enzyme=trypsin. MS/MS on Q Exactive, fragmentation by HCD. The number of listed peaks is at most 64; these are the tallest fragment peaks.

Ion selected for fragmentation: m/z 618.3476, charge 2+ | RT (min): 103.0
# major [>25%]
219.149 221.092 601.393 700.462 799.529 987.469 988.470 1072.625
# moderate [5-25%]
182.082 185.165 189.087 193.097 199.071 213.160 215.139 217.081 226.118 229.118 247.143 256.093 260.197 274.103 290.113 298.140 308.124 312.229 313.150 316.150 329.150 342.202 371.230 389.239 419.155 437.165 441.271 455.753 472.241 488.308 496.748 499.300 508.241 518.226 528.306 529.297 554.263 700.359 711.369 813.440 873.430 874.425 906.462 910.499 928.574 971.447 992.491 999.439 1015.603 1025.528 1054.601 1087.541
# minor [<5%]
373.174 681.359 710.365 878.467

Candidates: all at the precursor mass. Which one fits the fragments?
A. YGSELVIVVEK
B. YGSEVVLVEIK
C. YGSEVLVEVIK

Answer B: YGSEVVLVEIK. Number of matched b and y ions: 7 for A, 12 for B and 10 for C.

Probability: 99%
Ion assignments:
m/z 185.17: VL-CO internal
m/z 189.09: SE-CO internal
m/z 193.10: a2
m/z 199.07: SE-H2O internal
m/z 213.16: VL internal
m/z 217.08: SE internal
m/z 221.09: b2
m/z 229.12: EV internal
m/z 256.09: GSE-H2O internal
m/z 260.20: y2
m/z 274.10: GSE internal
m/z 290.11: b3-H2O
m/z 298.14: SEV-H2O internal
m/z 308.12: b3
m/z 312.23: VVL internal
m/z 316.15: SEV internal
m/z 342.20: LVE internal
m/z 371.23: y3-H2O
m/z 373.17: GSEV internal
m/z 389.24: y3
m/z 419.16: b4-H2O
m/z 437.17: b4
m/z 441.27: EVVL internal
m/z 488.31: y4
m/z 499.30: y9-H2O++
m/z 518.23: b5-H2O
m/z 528.31: y10-NH3++
m/z 601.39: y5
m/z 700.46: y6
m/z 799.53: y7
m/z 928.57: y8
m/z 1015.60: y9
m/z 1072.63: y10